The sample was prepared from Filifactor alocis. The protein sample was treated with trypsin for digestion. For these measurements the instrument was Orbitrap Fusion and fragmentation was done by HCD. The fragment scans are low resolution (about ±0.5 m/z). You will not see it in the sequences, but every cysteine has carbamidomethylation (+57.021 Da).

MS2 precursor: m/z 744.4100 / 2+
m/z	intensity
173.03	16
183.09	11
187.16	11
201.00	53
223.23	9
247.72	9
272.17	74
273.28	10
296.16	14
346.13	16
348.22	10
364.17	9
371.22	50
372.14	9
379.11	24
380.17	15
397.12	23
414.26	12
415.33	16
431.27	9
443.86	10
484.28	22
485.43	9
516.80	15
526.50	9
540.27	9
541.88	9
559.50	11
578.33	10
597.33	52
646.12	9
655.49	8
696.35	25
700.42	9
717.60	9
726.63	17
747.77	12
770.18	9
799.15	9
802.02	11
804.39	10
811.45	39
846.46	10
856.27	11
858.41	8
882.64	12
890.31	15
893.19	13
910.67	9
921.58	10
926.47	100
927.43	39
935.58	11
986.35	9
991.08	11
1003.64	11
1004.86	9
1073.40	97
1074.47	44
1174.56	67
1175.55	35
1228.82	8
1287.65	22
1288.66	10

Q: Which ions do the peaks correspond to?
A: 272.17 -> y2 | 371.22 -> y3 | 484.28 -> y4 | 597.33 -> y5 | 696.35 -> y6 | 811.45 -> y7 | 926.47 -> y8 | 1073.40 -> y9 | 1174.56 -> y10 | 1287.65 -> y11 | 201.00 -> b2 | 183.09 -> b2-H2O | 296.16 -> b3-H2O | 397.12 -> b4-H2O | 986.35 -> b9-H2O | 173.03 -> a2 | 372.14 -> y3 M+1 | 485.43 -> y4 M+1 | 927.43 -> y8 M+1 | 1074.47 -> y9 M+1 | 1175.55 -> y10 M+1 | 1288.66 -> y11 M+1

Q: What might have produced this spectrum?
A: EALTFDDVLLVPR, 99%

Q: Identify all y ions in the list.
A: y2, y3, y4, y5, y6, y7, y8, y9, y10 and y11.

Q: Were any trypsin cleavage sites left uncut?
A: Count: 0.